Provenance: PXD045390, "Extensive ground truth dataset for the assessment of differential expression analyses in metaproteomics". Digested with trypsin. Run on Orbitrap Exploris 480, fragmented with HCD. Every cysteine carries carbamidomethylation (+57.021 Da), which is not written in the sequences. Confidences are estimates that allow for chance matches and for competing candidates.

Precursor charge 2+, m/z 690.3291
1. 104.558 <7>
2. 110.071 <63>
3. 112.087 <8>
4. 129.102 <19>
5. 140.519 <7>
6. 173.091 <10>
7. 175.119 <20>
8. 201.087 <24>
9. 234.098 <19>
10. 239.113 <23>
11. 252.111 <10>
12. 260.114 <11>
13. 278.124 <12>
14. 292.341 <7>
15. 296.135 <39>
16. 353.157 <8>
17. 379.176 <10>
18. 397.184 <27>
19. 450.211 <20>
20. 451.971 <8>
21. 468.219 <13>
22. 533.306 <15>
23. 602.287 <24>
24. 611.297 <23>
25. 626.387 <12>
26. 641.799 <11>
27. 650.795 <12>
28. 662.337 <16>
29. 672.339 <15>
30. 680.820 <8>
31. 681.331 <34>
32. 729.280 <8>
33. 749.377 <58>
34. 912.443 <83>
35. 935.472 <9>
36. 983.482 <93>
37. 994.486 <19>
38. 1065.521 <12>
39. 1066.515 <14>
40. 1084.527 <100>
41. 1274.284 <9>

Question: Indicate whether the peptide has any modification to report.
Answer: No reportable modification.

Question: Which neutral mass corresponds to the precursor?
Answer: Taking the proton mass 1.00728 off the m/z and then multiplying by 2 gives 1378.644 Da.

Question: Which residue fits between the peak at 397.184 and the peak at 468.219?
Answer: Difference 71.035, in line with alanine (A) (residue mass 71.037).

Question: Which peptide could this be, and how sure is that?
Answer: GTHTAYSEASSLR, near certain

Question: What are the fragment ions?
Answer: y1 at 175.12, y5 at 533.31, y7 at 749.38, y8 at 912.44, y9 at 983.48, y10 at 1084.53, y11++ at 611.30, b3 at 296.14, b4 at 397.18, b5 at 468.22, y10-H2O at 1066.52, y11-H2O++ at 602.29, b3-H2O at 278.12, b4-H2O at 379.18, b5-H2O at 450.21, precursor-H2O++ at 681.33, TA internal at 173.09, EA internal at 201.09, TH internal at 239.11, imm H at 110.07, imm R-NH3 at 112.09

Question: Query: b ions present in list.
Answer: b3, b4 and b5.

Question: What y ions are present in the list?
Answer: y1, y5, y7, y8, y9, y10 and y11.